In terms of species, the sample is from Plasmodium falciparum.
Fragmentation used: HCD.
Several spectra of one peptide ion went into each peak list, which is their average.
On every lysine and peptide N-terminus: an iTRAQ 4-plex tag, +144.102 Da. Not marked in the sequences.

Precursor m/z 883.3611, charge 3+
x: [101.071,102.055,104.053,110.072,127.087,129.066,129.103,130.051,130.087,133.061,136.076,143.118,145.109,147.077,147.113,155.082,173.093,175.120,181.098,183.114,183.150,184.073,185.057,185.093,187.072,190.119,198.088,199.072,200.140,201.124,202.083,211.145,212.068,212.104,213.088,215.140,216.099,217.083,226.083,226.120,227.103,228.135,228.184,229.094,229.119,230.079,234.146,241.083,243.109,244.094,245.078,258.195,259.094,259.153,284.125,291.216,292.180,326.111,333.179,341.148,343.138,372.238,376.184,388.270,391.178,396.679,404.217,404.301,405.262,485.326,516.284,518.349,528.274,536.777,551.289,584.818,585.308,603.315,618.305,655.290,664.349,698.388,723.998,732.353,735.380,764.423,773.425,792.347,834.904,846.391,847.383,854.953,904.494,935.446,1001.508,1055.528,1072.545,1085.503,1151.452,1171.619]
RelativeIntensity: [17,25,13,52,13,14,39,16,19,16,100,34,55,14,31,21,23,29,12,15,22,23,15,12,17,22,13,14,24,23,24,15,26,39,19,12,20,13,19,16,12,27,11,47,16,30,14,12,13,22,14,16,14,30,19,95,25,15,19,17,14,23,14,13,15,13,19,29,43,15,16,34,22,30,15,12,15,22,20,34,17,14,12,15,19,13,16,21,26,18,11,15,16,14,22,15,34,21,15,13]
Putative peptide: NILNDDGS[Phospho]SDGNDTDVHSMFDR (prob. 50%) / NILNDDGSS[Phospho]DGNDTDVHSMFDR (prob. 30%) / NILNDDGSSDGNDT[Phospho]DVHSMFDR (prob. 10%)
Localization is not certain.
Assigned peaks (first sequence): 145.109 cleaved tag, 110.072 H immonium, 655.290 y5, 259.153 b1, 175.120 y1, 372.238 b2, 792.347 y6, 485.326 b3, 104.053 M immonium, 396.679 y6^2